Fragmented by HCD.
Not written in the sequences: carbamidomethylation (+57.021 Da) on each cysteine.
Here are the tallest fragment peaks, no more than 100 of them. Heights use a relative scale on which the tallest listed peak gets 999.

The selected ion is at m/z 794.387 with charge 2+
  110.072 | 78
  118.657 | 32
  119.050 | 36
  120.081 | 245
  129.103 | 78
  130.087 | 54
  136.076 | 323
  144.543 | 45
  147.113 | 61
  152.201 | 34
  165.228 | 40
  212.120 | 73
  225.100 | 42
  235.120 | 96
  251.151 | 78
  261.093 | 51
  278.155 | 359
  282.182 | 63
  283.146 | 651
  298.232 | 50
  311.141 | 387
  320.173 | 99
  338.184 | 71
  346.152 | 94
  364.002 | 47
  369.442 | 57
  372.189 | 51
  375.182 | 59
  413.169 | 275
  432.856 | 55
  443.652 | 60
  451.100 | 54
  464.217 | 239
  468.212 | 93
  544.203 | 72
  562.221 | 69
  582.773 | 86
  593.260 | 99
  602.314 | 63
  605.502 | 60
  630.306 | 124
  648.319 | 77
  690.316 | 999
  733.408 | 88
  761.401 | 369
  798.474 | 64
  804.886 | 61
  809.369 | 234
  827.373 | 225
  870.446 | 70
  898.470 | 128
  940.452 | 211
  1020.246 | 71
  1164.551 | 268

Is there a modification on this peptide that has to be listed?
No reportable modification.

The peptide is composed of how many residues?
Residues: 13.

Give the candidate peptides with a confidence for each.
FYLSHLHPEGEMK
Confidence in the match: confident

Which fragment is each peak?
110.072: imm(H)
120.081: imm(F)
129.103: y1-H2O
130.087: y1-NH3
136.076: imm(Y)
147.113: y1
225.100: SH internal
235.120: HP internal
251.151: HL internal
261.093: EM internal
278.155: y2
283.146: a2
311.141: b2
320.173: LSH-H2O internal
338.184: LSH internal
413.169: PEGE internal
464.217: y4
582.773: y10²⁺
593.260: y5
630.306: b5-H2O
648.319: b5
690.316: y6
733.408: a6
761.401: b6
809.369: y7-H2O
827.373: y7
898.470: b7
940.452: y8
1164.551: y10